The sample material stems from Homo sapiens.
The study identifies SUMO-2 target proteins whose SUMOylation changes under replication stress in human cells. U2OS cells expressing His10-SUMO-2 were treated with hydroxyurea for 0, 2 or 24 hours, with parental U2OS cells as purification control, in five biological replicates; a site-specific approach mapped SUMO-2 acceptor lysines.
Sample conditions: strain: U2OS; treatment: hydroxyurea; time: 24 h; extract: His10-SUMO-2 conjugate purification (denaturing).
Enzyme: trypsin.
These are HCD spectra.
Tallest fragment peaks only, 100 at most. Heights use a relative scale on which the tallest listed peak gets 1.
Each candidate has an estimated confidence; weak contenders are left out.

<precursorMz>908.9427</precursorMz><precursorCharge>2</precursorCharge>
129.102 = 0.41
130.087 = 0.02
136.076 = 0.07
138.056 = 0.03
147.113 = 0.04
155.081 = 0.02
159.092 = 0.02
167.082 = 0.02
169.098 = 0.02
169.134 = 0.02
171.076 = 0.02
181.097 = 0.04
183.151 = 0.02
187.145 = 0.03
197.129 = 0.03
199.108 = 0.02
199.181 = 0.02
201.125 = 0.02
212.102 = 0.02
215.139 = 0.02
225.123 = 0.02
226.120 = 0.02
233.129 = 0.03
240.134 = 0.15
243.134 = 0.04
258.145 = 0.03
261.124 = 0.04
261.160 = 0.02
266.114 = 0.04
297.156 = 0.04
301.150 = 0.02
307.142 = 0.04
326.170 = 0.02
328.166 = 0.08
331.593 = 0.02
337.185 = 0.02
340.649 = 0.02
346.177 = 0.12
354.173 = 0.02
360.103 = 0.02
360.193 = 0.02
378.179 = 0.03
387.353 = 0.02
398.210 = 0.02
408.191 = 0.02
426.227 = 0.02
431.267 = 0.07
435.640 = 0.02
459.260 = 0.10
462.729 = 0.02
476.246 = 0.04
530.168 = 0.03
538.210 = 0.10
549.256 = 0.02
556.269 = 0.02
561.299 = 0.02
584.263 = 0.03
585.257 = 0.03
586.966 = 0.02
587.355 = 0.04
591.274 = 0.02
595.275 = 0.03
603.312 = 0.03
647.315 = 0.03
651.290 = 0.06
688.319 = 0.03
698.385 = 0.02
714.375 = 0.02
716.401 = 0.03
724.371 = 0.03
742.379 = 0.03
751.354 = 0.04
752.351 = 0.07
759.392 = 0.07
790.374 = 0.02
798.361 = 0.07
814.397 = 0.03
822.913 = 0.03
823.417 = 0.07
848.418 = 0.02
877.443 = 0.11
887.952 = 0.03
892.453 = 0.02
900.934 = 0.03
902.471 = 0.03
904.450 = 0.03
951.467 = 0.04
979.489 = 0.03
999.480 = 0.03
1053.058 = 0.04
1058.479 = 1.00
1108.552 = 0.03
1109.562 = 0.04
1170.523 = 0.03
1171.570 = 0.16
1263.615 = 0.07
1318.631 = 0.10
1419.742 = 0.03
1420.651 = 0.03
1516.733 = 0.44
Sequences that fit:
  [Carbamyl]-EKPTFIPYFIC[Carbamidomethyl]AC[Carbamidomethyl]K (confident, 99%)
Explained intensity: 58% | Protein match: Transcription elongation factor SPT6 (SUPT6H, Q7KZ85) | Protein positions: 1453-1466 | Organism: Homo sapiens
Fragment ions: y1-H2O at 129.102; y1-NH3 at 130.087; Imm-Y at 136.076; y1 at 147.113; PT-H2O internal at 181.097; PT internal at 199.108; PY-CO internal at 233.129; PY internal at 261.124; FI internal at 261.160; b2 at 301.150; y2 at 307.142; PTF-H2O internal at 328.166; PTF internal at 346.177; y3 at 378.179; PYF internal at 408.191; PTFI internal at 459.260; y4 at 538.210; y5 at 651.290; b6-NH3 at 742.379; b6 at 759.392; y6 at 798.361; y13-NH3 2+ at 814.397; y13 2+ at 822.913; y8 at 1058.479; y9 at 1171.570; y10 at 1318.631; y12 at 1516.733